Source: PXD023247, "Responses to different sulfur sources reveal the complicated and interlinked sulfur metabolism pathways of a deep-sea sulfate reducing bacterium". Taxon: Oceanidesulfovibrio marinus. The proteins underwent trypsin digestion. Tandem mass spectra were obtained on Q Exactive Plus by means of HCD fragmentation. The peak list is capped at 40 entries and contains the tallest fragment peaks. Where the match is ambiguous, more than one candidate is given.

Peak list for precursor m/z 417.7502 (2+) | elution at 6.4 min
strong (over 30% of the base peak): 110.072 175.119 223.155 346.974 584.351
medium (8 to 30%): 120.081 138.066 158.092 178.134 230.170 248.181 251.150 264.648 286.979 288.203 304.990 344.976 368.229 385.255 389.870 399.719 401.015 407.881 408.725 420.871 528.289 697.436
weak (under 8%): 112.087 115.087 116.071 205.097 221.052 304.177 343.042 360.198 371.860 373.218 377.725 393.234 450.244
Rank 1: HIAQPIR - confident
Modified residues: none; Share of listed intensity explained: 56%; Protein match: Glutamate--tRNA ligase (gltX, A0ABX6NET2); Residues: 428-434; Taxon: Oceanidesulfovibrio marinus; Residues the ladder does not order: A3-Q4
Peak annotations:
- immonium H, 110.072
- immonium R-NH3, 112.087
- y_1-NH3, 158.092
- y_1, 175.119
- a_2, 223.155
- b_2, 251.150
- y_2, 288.203
- b_3-H2O, 304.177
- y_3-NH3, 368.229
- y_3, 385.255
- b_4, 450.244
- y_5, 584.351
- y_6, 697.436